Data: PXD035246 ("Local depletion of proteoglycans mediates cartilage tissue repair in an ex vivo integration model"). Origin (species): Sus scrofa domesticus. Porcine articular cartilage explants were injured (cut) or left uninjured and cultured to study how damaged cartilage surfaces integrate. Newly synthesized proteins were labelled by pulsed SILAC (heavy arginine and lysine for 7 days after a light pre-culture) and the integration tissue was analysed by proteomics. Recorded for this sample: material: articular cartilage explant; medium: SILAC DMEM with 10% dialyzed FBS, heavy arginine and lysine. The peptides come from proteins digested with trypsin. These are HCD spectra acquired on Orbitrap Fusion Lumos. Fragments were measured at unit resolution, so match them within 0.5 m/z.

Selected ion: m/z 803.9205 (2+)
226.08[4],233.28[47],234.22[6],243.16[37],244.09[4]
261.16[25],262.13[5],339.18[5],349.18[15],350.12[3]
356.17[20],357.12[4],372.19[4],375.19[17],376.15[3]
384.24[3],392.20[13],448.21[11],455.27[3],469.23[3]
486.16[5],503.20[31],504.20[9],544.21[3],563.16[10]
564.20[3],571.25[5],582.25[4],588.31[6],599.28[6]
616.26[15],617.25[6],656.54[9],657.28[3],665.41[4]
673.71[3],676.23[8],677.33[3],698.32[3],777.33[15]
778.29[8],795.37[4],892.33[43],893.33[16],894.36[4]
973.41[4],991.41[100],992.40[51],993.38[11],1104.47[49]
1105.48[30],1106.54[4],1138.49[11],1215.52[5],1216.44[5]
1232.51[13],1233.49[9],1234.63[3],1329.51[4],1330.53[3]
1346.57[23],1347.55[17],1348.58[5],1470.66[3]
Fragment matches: 349.18 [y3]; 448.21 [y4]; 563.16 [y5]; 676.23 [y6]; 777.33 [y7]; 892.33 [y8]; 991.41 [y9]; 1104.47 [y10]; 1232.51 [y11]; 1346.57 [y12]; 673.71 [y12²⁺]; 261.16 [b2]; 375.19 [b3]; 503.20 [b4]; 616.26 [b5]; 973.41 [y9-H2O]; 1215.52 [y11-NH3]; 1329.51 [y12-NH3]; 243.16 [b2-H2O]; 486.16 [b4-NH3]; 599.28 [b5-NH3]; 698.32 [b6-NH3]; 233.28 [a2]; 588.31 [a5]; 350.12 [y3+i]; 376.15 [b3+i]; 504.20 [b4+i]; 564.20 [y5+i]; 617.25 [b5+i]; 677.33 [y6+i]; 778.29 [y7+i]; 893.33 [y8+i]; 992.40 [y9+i]; 1105.48 [y10+i]; 1216.44 [y11-NH3+i]; 1233.49 [y11+i]; 1330.53 [y12-NH3+i]; 1347.55 [y12+i]
Best match: FINQIVDTLDVSDK (prob. 0.99)
Mods: none | Calculated mass: 1605.8250 Da | Precursor error: +0.9 ppm | Intensity explained: 82% | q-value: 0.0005 | From protein: Matrilin-1 (MATN1, A0A4X1SK61) | Protein positions: 297-310 | Protein's organism: Sus scrofa | Residues the ladder does not order: F1-I2, S12-K14